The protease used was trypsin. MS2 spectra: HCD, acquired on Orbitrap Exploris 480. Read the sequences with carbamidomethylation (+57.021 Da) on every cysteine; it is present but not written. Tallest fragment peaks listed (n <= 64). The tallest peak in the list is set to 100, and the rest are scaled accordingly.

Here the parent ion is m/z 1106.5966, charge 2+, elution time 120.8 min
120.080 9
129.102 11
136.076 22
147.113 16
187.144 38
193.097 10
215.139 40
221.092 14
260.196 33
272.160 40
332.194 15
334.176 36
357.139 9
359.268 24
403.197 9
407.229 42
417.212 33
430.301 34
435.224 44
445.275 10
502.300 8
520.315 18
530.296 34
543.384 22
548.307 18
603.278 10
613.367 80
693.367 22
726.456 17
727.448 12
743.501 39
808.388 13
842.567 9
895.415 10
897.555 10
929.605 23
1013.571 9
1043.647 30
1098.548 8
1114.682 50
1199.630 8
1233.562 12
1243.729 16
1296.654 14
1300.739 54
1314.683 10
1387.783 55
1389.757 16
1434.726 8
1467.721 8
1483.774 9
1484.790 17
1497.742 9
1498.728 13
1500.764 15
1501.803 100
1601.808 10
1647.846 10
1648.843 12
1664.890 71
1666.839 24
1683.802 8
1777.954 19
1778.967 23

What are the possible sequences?
- TIGYLYNSGEANSVSLLAVLK | 0.99

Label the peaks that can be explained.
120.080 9 ?
129.102 11 y1-H2O
136.076 22 Imm-Y
147.113 16 y1
187.144 38 a2
193.097 10 internal GY-CO
215.139 40 b2
221.092 14 internal GY
260.196 33 y2
272.160 40 b3
332.194 15 ?
334.176 36 internal IGY
357.139 9 ?
359.268 24 y3
403.197 9 ?
407.229 42 a4
417.212 33 b4-H2O
430.301 34 y4
435.224 44 b4
445.275 10 ?
502.300 8 ?
520.315 18 a5
530.296 34 b5-H2O
543.384 22 y5
548.307 18 b5
603.278 10 ?
613.367 80 y12-H2O++
693.367 22 b6-H2O
726.456 17 ?
727.448 12 ?
743.501 39 y7
808.388 13 b7-NH3
842.567 9 y8
895.415 10 b8-NH3
897.555 10 ?
929.605 23 y9
1013.571 9 ?
1043.647 30 y10
1098.548 8 ?
1114.682 50 y11
1199.630 8 ?
1233.562 12 ?
1243.729 16 y12
1296.654 14 ?
1300.739 54 y13
1314.683 10 ?
1387.783 55 y14
1389.757 16 ?
1434.726 8 ?
1467.721 8 ?
1483.774 9 ?
1484.790 17 y15-NH3
1497.742 9 ?
1498.728 13 ?
1500.764 15 ?
1501.803 100 y15
1601.808 10 ?
1647.846 10 y16-NH3
1648.843 12 y16-NH3 iso1
1664.890 71 y16
1666.839 24 ?
1683.802 8 ?
1777.954 19 y17
1778.967 23 y17 iso1

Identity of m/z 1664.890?
The identity of the m/z 1664.890 peak is y16: the last 16 residues (YNSGEANSVSLLAVLK), charge 1+.

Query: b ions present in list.
b2, b3, b4 and b5.